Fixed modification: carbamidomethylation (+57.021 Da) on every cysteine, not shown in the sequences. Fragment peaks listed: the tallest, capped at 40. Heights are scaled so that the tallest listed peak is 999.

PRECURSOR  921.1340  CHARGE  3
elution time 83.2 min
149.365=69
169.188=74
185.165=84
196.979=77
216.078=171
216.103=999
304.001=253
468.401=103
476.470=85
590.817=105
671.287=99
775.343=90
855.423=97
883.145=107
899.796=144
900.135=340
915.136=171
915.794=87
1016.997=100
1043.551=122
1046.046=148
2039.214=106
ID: DAM(+15.99)SHLVQASGLGGLQHNTVLASWPR (confidence 0.60)
Observed mass: 2760.380 Da
Marked peaks:
ion	m/z
y10++	590.817
b6	671.287
precursor-CH4SO+++	899.796
precursor-CH4SO+++ isotope	900.135
precursor-H2O+++	915.136
b20++	1016.997
y9	1043.551
y20++	1046.046

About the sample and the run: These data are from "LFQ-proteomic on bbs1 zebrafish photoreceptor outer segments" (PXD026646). Sample: Danio rerio. Conditions of this sample: material: photoreceptor outer segments (retina); genotype: bbs1 knockout; time: adult, 5 months; extract: sucrose gradient enriched outer segments. The protease here was trypsin. Fragmentation was carried out by HCD, with Q Exactive HF as the instrument.